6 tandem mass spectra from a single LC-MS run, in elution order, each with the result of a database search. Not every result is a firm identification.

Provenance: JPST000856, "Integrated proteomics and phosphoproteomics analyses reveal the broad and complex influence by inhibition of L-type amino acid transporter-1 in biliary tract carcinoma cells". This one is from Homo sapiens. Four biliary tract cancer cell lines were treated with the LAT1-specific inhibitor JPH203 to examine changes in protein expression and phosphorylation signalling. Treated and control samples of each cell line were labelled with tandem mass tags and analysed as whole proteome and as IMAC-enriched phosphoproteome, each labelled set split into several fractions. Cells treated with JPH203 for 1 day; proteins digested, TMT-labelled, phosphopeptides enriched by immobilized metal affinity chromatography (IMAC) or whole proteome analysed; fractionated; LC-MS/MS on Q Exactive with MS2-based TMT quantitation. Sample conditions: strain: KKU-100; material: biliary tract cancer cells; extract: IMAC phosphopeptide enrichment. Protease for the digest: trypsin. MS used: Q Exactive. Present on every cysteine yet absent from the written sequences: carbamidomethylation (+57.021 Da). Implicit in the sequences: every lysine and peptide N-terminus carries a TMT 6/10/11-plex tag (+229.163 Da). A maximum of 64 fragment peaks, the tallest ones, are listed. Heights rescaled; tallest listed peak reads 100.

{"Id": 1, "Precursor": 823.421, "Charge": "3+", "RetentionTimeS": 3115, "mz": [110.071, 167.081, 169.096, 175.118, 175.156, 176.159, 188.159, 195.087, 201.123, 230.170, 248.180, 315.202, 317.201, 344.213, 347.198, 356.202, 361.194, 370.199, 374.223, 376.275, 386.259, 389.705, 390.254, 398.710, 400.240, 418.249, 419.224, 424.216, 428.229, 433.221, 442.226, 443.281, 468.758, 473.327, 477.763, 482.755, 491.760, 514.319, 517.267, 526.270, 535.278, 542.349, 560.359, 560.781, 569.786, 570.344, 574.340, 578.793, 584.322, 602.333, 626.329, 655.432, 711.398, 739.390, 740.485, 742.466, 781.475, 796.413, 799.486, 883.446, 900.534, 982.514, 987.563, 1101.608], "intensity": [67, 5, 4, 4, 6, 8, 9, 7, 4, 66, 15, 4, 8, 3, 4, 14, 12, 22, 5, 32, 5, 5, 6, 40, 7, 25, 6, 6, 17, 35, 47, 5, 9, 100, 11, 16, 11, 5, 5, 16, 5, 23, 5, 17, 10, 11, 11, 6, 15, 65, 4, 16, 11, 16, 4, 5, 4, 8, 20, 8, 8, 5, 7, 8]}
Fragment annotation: y1 = 376.275, y2 = 473.327, b1 = 317.201, b2 = 418.249, b4 = 602.333, b5 = 739.390, b5^2+ = 370.199, b6 = 796.413, b6^2+ = 398.710, b7 = 883.446, b7^2+ = 442.226, b8 = 982.514, b8^2+ = 491.760, b9^2+ = 535.278, b10^2+ = 578.793, y3-H3PO4 = 542.349, y4-H3PO4 = 655.432, y5-H3PO4 = 742.466, y6-H3PO4 = 799.486, y7-H3PO4 = 900.534, y8-H3PO4 = 987.563, y9-H3PO4 = 1101.608, b2-H2O = 400.240, b4-H2O = 584.322, b5-H2O^2+ = 361.194, b6-H2O^2+ = 389.705, b7-H2O^2+ = 433.221, b8-H2O^2+ = 482.755, b9-H2O^2+ = 526.270, b10-H2O^2+ = 569.786, b11-H2O^2+ = 626.329, a2 = 390.254, a4 = 574.340, a5 = 711.398, int HG = 195.087, int SL = 201.123, imm. H = 110.071, whole tag = 230.170
First choice: STPSHGSVSSLNSTGSLS[Phospho]PK
Probability: 90%
Close rivals: STPSHGSVSSLNSTGS[Phospho]LSPK (prob. 5%)

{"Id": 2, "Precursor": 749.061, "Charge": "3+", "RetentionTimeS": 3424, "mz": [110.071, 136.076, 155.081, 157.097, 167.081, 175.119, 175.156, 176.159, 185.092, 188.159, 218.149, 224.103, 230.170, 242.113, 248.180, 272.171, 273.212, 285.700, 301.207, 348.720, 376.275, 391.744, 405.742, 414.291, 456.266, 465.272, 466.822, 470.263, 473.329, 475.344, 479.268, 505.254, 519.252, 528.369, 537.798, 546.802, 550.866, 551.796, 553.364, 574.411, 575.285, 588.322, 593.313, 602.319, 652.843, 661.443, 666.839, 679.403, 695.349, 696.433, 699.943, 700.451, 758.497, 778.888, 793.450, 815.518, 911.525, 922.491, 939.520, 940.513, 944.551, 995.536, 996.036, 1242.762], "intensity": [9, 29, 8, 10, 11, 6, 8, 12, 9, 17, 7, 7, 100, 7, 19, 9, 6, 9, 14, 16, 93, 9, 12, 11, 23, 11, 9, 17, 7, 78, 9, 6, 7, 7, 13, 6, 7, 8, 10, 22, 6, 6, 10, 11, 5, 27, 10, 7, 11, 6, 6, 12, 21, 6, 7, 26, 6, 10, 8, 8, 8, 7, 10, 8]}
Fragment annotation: y1 = 376.275, y2 = 475.344, y3 = 574.411, y4 = 661.443, y5 = 758.497, y6 = 815.518, b1 = 301.207, b2 = 414.291, b3^2+ = 285.700, b7^2+ = 519.252, b3-NH3 = 553.364, b5-H3PO4 = 696.433, b5-H3PO4^2+ = 348.720, b6-H3PO4^2+ = 405.742, b7-H3PO4 = 939.520, b7-H3PO4^2+ = 470.263, b8-H3PO4^2+ = 551.796, b9-H3PO4^2+ = 602.319, b10-H3PO4^2+ = 666.839, b11-H3PO4^2+ = 695.349, a1 = 273.212, int GP = 155.081, int PS-CO = 157.097, int PS-H2O = 167.081, int PS = 185.092, int GPS-H2O = 224.103, int GPS = 242.113, imm. Y = 136.076, whole tag = 230.170
First choice: AIRGS[Phospho]NEYTEGPSVVK
Probability: 99%

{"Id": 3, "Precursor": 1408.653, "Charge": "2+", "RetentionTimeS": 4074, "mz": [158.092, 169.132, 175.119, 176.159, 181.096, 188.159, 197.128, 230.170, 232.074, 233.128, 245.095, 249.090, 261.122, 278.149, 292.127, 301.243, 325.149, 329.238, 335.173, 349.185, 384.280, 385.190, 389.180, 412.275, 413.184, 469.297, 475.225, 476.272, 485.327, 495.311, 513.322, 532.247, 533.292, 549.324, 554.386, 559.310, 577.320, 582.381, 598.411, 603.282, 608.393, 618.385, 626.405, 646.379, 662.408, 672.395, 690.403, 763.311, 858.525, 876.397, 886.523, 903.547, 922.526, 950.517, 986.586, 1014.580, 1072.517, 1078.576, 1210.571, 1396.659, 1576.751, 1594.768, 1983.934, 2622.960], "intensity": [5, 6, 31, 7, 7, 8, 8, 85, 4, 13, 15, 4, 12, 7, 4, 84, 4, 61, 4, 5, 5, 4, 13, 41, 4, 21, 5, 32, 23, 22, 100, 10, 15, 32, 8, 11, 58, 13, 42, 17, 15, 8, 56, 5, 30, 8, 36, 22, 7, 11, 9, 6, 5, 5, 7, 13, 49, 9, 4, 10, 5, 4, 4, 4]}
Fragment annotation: y1 = 175.119, y4 = 475.225, y5 = 532.247, y6 = 603.282, y7 = 763.311, y8 = 876.397, y10 = 1072.517, b1 = 329.238, b2 = 476.272, b3 = 577.320, b4 = 690.403, b6 = 950.517, b7 = 1078.576, y1-NH3 = 158.092, y14-H3PO4 = 1396.659, b2-CH4SO = 412.275, b3-CH4SO = 513.322, b3-H2O = 559.310, b4-CH4SO = 626.405, b4-H2O = 672.395, b6-CH4SO = 886.523, b7-CH4SO = 1014.580, a1 = 301.243, a3 = 549.324, a4 = 662.408, a6 = 922.526, int PV-CO = 169.132, int PV = 197.128, int CA = 232.074, int PY-CO = 233.128, int PM[Oxidation] = 245.095, int M[Oxidation]T = 249.090, int PY = 261.122, int YQ = 292.127, int PYQ = 389.180, int PM[Oxidation]PA = 413.184, whole tag = 230.170
First choice: VM[Oxidation]TIPYQPM[Oxidation]PASS[Phospho]PVICAGGQDR
Probability: 85%
Close rivals: VM[Oxidation]TIPYQPM[Oxidation]PAS[Phospho]SPVICAGGQDR (prob. 10%)

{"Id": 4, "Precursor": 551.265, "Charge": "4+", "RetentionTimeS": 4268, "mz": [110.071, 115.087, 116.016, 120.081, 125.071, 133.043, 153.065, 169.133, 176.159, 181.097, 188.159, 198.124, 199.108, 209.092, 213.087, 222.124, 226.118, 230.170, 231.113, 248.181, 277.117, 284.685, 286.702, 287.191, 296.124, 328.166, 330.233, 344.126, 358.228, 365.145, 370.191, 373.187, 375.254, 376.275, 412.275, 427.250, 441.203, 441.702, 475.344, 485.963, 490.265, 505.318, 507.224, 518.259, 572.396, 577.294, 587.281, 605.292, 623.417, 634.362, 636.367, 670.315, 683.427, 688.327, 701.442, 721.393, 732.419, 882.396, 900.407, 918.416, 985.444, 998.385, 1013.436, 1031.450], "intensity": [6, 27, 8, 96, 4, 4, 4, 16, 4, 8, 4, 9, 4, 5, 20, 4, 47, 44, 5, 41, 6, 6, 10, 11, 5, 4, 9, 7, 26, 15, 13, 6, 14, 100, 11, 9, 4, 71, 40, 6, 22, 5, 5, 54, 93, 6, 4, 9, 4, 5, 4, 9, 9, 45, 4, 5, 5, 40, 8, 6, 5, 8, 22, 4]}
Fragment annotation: y1 = 376.275, y2 = 475.344, y3 = 572.396, y3^2+ = 286.702, y4 = 701.442, b1 = 287.191, b2 = 358.228, b3 = 518.259, b4 = 605.292, b7 = 998.385, y4-H2O = 683.427, b4-H2O = 587.281, b5-H3PO4 = 688.327, b7-H3PO4 = 900.407, b8-H3PO4 = 1031.450, a2 = 330.233, a3 = 490.265, a4 = 577.294, int PQ-CO = 198.124, int PD = 213.087, int PQ = 226.118, int FE = 277.117, int PDM = 344.126, int PQF = 373.187, imm. F = 120.081, imm. C(cam) = 133.043, whole tag = 230.170
First choice: GACST[Phospho]PDMPQFEPVK
Probability: 98%

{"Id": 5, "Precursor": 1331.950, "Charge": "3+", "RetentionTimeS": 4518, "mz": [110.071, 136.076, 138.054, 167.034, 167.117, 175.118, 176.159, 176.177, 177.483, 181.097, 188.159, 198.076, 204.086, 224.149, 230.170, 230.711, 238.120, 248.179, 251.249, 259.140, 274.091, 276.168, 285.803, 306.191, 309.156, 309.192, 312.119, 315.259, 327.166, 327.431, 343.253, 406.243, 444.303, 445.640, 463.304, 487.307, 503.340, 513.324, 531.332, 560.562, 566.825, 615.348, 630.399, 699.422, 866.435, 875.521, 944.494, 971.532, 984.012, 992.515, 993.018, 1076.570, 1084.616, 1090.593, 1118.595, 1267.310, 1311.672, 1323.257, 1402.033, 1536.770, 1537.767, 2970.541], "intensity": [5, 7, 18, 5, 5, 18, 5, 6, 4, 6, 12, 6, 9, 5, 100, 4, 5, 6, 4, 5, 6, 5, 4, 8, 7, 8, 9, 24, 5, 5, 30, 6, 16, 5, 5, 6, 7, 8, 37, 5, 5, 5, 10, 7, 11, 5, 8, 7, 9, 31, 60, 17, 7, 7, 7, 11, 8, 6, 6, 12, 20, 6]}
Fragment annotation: y1 = 175.118, y2 = 276.168, y7 = 866.435, y9 = 1076.570, y13 = 1536.770, y17^2+ = 992.515, b1 = 343.253, b2 = 444.303, b3 = 531.332, b4 = 630.399, y2-NH3 = 259.140, b3-H2O = 513.324, b5-H3PO4 = 699.422, b8-H3PO4 = 971.532, b9-H3PO4 = 1084.616, a1 = 315.259, a3 = 503.340, int PTQ-H2O = 309.156, int PTQ = 327.166, imm. Y = 136.076, whole tag = 230.170, y17^2+ isotope = 993.018, y13 isotope = 1537.767
First choice: ITSVS[Phospho]TGNLCTEEQT[Phospho]PPPRPEAYPIPTQTYTR
Probability: 50%
Close rivals: ITSVST[Phospho]GNLCTEEQT[Phospho]PPPRPEAYPIPTQTYTR (prob. 20%); ITSVS[Phospho]TGNLCT[Phospho]EEQTPPPRPEAYPIPTQTYTR (prob. 10%); ITSVST[Phospho]GNLCT[Phospho]EEQTPPPRPEAYPIPTQTYTR (prob. 5%)

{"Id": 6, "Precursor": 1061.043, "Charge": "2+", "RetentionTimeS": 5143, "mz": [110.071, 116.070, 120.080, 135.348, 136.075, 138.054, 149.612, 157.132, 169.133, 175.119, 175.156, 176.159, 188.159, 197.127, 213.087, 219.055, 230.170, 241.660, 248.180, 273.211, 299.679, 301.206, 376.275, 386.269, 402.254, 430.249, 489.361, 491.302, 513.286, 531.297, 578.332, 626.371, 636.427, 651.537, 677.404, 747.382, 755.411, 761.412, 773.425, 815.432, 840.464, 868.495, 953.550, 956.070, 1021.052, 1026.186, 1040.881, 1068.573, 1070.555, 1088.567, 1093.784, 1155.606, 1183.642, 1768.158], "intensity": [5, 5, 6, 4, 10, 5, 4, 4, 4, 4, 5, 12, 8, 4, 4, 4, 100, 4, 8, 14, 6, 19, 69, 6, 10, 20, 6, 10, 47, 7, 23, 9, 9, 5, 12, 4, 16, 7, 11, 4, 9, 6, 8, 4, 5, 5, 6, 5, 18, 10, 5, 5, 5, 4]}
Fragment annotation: y1 = 376.275, y2 = 491.302, y3 = 578.332, y4 = 677.404, y5 = 840.464, y6 = 953.550, y7 = 1068.573, y8 = 1155.606, b1 = 301.206, b2 = 430.249, b3-H3PO4 = 513.286, b4-H3PO4 = 626.371, b5-H3PO4 = 755.411, b6-H3PO4 = 868.495, b8-H3PO4 = 1070.555, b9-H3PO4 = 1183.642, a1 = 273.211, a2 = 402.254, imm. Y = 136.075, whole tag = 230.170
First choice: AET[Phospho]LELSDLYVSDK
Probability: 98%